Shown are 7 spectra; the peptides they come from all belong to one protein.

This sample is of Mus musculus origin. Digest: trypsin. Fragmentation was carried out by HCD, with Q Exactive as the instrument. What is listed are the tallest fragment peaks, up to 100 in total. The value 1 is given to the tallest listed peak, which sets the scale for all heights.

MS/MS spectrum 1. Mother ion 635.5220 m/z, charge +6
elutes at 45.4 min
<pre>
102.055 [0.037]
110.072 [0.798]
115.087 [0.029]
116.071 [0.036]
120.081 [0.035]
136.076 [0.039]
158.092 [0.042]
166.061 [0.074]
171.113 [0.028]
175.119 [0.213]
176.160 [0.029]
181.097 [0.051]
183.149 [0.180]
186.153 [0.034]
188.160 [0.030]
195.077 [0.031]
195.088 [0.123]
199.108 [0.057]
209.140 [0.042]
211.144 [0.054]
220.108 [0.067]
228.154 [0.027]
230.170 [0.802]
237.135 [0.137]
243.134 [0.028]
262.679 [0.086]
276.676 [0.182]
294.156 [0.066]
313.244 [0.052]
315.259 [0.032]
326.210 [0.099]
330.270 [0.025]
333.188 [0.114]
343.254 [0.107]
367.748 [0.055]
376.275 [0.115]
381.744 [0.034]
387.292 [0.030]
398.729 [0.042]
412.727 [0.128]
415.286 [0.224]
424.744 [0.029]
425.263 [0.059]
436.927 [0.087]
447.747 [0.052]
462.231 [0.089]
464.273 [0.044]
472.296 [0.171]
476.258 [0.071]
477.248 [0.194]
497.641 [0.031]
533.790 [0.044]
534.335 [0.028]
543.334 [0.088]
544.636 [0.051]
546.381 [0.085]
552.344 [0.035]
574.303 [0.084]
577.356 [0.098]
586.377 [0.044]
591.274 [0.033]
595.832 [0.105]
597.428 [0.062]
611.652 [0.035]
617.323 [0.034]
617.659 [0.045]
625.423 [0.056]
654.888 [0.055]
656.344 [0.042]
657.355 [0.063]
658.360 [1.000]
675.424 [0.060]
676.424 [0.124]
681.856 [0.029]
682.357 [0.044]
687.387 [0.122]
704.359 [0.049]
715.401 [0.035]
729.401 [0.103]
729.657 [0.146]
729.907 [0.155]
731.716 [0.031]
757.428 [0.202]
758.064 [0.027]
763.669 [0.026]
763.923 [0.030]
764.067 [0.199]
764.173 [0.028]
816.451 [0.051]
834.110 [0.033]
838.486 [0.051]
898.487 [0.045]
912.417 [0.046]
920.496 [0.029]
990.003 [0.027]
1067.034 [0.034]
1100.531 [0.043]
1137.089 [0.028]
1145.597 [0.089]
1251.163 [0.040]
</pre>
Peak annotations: y1 +R (175.119) | y3 +SA (333.188) | y4 +E (462.231) | y5 +E (591.274) | y6 +I (704.359) | y8++ +K(tmt)E (595.832) | y10++ +GD (681.856) | y12++ +LR (816.451) | y12+++ (544.636) | y13+++ +W(diox) (617.323) | y14++ +E (990.003) | y16+++ +TI (731.716) | y17++ +P (1145.597) | y17+++ (764.067) | y19+++ +PL (834.110) | b1 +(tmt)-L (343.254) | b2 +E (472.296) | b3 +A (543.334) | b4 +D (658.360) | b5 +V (757.428) | b6++ +H (447.747) | b7++ +G (476.258) | b8++ +K(tmt) (654.888) | b8+++ (436.927) | y1-NH3 (158.092) | y17-NH3++ (1137.089) | a1 (315.259) | internal PT-CO (171.113) | internal PT-H2O (181.097) | internal PL-CO (183.149) | internal HG (195.088) | internal PT (199.108) | internal VH-CO (209.140) | internal PL (211.144) | internal VH (237.135) | internal IE (243.134) | internal VHG (294.156) | internal GK(tmt)-CO (387.292) | internal GK(tmt) (415.286) | internal HGK(tmt) (552.344) | internal GK(tmt)PL (625.423) | imm. E (102.055) | imm. H (110.072) | tag ion (230.170) | y13+++ isotope (617.659) | y10++ isotope (682.357)
Candidate: (tmt)-LEADVHGK(tmt)PLPTIEW(diox)LRGDK(tmt)EIEESAR
Chance of being right: 85%

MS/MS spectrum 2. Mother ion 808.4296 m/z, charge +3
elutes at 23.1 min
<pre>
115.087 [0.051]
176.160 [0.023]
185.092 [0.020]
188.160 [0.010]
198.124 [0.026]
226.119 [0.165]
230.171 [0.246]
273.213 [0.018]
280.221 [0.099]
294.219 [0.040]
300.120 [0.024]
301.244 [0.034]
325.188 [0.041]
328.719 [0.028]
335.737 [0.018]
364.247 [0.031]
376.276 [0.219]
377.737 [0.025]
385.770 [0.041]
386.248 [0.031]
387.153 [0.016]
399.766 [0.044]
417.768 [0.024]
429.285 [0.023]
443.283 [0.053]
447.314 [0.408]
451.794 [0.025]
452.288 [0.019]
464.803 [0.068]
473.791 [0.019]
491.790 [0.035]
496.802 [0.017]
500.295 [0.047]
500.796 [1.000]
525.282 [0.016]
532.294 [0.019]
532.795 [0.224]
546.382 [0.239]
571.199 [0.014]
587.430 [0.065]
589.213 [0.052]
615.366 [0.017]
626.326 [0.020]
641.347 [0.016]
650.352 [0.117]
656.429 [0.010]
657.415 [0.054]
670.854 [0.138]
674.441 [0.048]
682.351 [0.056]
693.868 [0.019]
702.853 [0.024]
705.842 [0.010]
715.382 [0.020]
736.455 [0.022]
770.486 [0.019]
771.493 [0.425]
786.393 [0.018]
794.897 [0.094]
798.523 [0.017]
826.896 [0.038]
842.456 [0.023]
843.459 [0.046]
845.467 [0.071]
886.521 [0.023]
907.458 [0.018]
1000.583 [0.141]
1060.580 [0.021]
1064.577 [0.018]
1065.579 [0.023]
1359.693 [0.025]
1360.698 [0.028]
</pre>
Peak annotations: y1 +K(tmt) (376.276) | y2 +A (447.314) | y3 +V (546.382) | y4 +Q (674.441) | y5 +P (771.493) | y5++ (386.248) | y6 +D (886.521) | y8 +SS (1060.580) | y11 +PSD (1359.693) | b1 +(tmt)-K(tmt) (587.430) | b1++ (294.219) | b6 (1064.577) | b6++ (532.795) | b9++ +PSD (682.351) | b12++ +SSD (826.896) | y4-H2O (656.429) | y4-NH3 (657.415) | y5-NH3++ (377.737) | b4-CH4SO (798.523) | b6-CH4SO (1000.583) | internal SDP (300.120) | internal PQV (325.188) | internal SDPS (387.153) | internal PSDSSD (589.213) | tag ion (230.171) | b6 isotope (1065.579) | y11 isotope (1360.698)
Candidate: (tmt)-K(tmt)M(ox)GASDPSDSSDPQVAK(tmt)
Chance of being right: 99%

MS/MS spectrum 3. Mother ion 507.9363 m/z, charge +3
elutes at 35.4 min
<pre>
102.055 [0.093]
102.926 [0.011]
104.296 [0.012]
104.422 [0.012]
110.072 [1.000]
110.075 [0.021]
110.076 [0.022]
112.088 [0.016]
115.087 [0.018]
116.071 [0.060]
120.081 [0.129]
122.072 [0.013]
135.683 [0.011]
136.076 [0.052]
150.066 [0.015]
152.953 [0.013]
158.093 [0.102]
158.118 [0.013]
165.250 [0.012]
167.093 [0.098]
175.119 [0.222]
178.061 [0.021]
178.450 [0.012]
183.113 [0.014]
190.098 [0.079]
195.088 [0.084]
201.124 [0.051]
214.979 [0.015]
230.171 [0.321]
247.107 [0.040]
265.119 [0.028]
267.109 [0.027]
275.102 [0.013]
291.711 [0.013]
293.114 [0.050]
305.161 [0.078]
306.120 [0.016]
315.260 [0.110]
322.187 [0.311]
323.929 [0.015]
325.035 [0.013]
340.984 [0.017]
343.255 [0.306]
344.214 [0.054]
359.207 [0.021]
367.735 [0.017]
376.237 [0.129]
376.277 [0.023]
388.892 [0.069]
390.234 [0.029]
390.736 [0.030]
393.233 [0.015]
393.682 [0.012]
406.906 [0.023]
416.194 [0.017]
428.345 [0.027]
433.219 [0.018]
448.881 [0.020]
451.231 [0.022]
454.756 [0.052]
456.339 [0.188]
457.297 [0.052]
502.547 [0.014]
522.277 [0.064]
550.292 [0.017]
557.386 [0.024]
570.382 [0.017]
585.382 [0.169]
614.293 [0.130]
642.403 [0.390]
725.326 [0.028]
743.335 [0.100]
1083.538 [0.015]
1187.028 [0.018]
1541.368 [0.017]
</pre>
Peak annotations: y1 +R (175.119) | y2 +F (322.187) | y3 +Q(deam) (451.231) | y4 +Y (614.293) | y5 +E (743.335) | b1 +(tmt)-L (343.255) | b2 +I (456.339) | b3 +E (585.382) | b4 +G (642.403) | b5++ +H (390.234) | b6++ +E (454.756) | y1-NH3 (158.093) | y2-NH3 (305.161) | y3-H2O (433.219) | y5-H2O (725.326) | a1 (315.260) | a2 (428.345) | a3 (557.386) | internal GH-CO (167.093) | internal GH (195.088) | internal EY-CO (265.119) | internal HE (267.109) | internal EY-H2O (275.102) | internal EY (293.114) | imm. E (102.055) | imm. H (110.072) | imm. R-NH3 (112.088) | imm. F (120.081) | imm. Y (136.076) | tag ion (230.171)
Candidate: (tmt)-LIEGHEYQ(deam)FR
Chance of being right: 99%

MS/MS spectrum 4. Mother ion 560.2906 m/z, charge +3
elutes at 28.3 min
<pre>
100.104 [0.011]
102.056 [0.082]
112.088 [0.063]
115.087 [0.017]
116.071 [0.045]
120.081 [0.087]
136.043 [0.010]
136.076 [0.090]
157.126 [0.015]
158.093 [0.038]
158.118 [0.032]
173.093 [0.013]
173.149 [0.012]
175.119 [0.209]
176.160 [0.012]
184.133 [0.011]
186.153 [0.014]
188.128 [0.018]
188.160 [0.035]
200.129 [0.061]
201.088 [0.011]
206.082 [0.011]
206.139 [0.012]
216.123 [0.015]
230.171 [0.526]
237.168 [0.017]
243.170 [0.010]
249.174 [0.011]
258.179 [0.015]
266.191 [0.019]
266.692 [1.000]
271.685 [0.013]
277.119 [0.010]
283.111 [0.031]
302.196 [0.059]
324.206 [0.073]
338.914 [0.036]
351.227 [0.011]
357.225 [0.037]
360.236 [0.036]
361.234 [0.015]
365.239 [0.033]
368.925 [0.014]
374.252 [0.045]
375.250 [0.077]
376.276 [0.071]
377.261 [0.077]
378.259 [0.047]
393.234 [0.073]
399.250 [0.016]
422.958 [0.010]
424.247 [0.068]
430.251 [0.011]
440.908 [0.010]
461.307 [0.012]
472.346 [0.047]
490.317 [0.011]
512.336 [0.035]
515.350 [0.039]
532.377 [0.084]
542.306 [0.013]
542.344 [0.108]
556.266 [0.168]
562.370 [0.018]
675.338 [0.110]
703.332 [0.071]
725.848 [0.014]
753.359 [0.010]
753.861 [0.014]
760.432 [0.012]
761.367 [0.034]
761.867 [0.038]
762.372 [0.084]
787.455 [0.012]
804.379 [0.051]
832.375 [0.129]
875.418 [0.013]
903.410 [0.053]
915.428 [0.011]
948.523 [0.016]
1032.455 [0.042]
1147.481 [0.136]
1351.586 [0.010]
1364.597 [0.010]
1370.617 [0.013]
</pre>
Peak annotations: y1 +R (175.119) | y2 +K(tmt) (532.377) | y2++ (266.692) | y3++ +D (324.206) | y5++ +AE (424.247) | b1 +(tmt)-Y (393.234) | b2 +M(diox) (556.266) | b3 +F (703.332) | b4 +E (832.375) | b5 +A (903.410) | b6 +E (1032.455) | b7 +D (1147.481) | y1-NH3 (158.093) | y2-NH3 (515.350) | y2-NH3++ (258.179) | a1 (365.239) | a3 (675.338) | a4 (804.379) | a5 (875.418) | internal EA-CO (173.093) | internal EA (201.088) | internal FE (277.119) | imm. E (102.056) | imm. R-NH3 (112.088) | imm. F (120.081) | imm. Y (136.076) | tag ion (230.171)
Candidate: (tmt)-YM(diox)FEAEDK(tmt)R
Chance of being right: 90%

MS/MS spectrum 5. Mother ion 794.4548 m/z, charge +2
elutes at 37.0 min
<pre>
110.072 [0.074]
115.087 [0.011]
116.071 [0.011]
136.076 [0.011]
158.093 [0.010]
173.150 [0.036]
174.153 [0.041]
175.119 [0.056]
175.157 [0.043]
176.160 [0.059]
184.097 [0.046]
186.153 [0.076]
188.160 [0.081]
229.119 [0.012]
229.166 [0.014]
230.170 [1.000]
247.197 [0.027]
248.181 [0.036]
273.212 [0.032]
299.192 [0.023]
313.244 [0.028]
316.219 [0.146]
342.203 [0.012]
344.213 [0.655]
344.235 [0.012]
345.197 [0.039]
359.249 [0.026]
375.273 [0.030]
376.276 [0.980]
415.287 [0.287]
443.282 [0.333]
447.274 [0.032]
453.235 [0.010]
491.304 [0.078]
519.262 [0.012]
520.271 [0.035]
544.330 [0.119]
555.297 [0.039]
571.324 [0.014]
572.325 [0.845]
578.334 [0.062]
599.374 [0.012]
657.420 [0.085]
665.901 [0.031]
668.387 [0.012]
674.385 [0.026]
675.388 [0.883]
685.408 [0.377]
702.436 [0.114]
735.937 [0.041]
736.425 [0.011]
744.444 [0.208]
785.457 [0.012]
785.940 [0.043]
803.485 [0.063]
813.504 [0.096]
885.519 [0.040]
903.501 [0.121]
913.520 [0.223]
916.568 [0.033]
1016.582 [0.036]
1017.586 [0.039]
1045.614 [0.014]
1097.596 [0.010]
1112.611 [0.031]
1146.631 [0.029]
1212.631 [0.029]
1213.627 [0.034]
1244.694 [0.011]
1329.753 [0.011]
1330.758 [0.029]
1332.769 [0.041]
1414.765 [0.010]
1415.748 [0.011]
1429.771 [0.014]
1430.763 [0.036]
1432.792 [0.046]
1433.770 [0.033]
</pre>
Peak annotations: y1 +K(tmt) (376.276) | y2 +D (491.304) | y3 +S (578.334) | y4 +P (675.388) | y5 +K(succ) (903.501) | y6 +I (1016.582) | y8 +VE (1244.694) | b1 +(tmt)-N (344.213) | b2 +V (443.282) | b3 +E (572.325) | b4 +I (685.408) | b5 +K(succ) (913.520) | b7 +PS (1097.596) | b8 +D (1212.631) | y1-NH3 (359.249) | b3-NH3 (555.297) | b4-NH3 (668.387) | a1 (316.219) | a2 (415.287) | a3 (544.330) | a5 (885.519) | precursor-NH3++ (785.940) | internal VE (229.119) | internal IK(succ) (342.203) | tag ion (230.170) | y6 isotope (1017.586) | b8 isotope (1213.627)
Candidate: (tmt)-NVEIK(succ)PSDK(tmt)
Chance of being right: 90%

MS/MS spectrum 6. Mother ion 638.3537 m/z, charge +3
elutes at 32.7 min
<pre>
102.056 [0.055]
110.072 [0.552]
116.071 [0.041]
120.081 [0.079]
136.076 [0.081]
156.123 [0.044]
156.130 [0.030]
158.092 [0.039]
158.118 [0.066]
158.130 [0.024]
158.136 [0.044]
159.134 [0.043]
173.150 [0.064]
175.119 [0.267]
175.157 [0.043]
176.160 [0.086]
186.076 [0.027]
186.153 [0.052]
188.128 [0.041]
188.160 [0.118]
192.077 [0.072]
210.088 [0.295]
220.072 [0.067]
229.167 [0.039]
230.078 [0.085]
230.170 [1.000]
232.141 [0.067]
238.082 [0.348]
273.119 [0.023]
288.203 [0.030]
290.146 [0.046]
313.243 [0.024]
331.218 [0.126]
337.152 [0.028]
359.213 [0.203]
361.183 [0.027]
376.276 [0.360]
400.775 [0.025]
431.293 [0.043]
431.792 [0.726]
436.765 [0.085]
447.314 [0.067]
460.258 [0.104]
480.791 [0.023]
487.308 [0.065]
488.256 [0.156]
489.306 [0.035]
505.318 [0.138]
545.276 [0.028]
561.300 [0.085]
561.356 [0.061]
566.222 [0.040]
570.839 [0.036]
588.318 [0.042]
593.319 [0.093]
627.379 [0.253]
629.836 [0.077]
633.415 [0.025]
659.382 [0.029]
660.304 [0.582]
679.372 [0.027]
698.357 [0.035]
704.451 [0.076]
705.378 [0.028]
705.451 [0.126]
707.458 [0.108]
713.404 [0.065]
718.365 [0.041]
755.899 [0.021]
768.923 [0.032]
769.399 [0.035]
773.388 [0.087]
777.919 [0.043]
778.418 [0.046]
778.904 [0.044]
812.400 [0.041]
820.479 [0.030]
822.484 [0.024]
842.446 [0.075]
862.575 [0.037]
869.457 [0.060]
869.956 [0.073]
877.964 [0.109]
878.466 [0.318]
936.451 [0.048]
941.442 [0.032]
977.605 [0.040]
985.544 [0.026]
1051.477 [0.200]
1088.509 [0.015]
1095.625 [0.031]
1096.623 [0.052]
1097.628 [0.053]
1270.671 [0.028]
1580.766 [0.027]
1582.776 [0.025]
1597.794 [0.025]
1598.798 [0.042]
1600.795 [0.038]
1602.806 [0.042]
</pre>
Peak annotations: y1 +K(tmt) (376.276) | y2 +E (505.318) | y3 +K(tmt) (862.575) | y3++ (431.792) | y4 +D (977.605) | y4++ (489.306) | y5++ +Y (570.839) | y6++ +L (627.379) | y8++ +GD (713.404) | y9++ +E (777.919) | b1 +(tmt)-E (359.213) | b2 +E (488.256) | b3 +G (545.276) | b4 +D (660.304) | b5 +L (773.388) | b6 +Y (936.451) | b7 +D (1051.477) | b9++ +K(tmt)E (769.399) | y2-H2O (487.308) | y4-NH3++ (480.791) | y9-H2O++ (768.923) | a1 (331.218) | a2 (460.258) | imm. E (102.056) | imm. Y (136.076) | tag ion (230.170) | y9++ isotope (778.418)
Candidate: (tmt)-EEGDLYDK(tmt)EK(tmt)
Chance of being right: 99%

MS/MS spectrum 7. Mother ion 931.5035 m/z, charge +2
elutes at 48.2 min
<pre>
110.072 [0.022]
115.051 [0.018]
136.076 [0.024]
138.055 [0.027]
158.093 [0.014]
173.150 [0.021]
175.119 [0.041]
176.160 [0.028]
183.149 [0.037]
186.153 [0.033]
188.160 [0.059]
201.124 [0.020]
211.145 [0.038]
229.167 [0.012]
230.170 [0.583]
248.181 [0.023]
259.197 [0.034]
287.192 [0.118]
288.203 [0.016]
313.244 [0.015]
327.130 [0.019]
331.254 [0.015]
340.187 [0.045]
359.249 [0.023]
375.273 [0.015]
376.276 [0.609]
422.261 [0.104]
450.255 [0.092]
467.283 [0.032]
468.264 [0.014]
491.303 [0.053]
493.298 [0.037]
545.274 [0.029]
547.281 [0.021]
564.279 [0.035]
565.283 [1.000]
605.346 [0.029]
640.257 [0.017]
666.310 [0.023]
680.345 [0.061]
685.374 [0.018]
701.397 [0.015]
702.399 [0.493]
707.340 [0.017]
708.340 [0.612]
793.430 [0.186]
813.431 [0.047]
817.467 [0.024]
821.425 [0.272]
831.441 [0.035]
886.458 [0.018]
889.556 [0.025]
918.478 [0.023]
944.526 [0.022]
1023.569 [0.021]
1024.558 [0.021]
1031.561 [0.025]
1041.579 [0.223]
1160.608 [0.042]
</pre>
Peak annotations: y1 +K(tmt) (376.276) | y2 +D (491.303) | y3 +N (605.346) | y4 +P (702.399) | y5 +E (831.441) | y6 +L (944.526) | y7 +P (1041.579) | b1 +(tmt)-G (287.192) | b2 +Y (450.255) | b3 +D (565.283) | b4 +E(me) (708.340) | b5 +I (821.425) | b6 +P (918.478) | b7 +L (1031.561) | b8 +E (1160.608) | y1-NH3 (359.249) | y4-NH3 (685.374) | y5-H2O (813.431) | y7-H2O (1023.569) | y7-NH3 (1024.558) | a1 (259.197) | a2 (422.261) | a4 (680.345) | a5 (793.430) | internal IP-CO (183.149) | internal IP (211.145) | internal PND (327.130) | internal PLE (340.187) | internal PLEPND (666.310) | imm. Y (136.076) | tag ion (230.170)
Candidate: (tmt)-GYDE(me)IPLEPNDK(tmt)
Chance of being right: 90%

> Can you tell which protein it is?
Titin (Ttn, A2ASS6).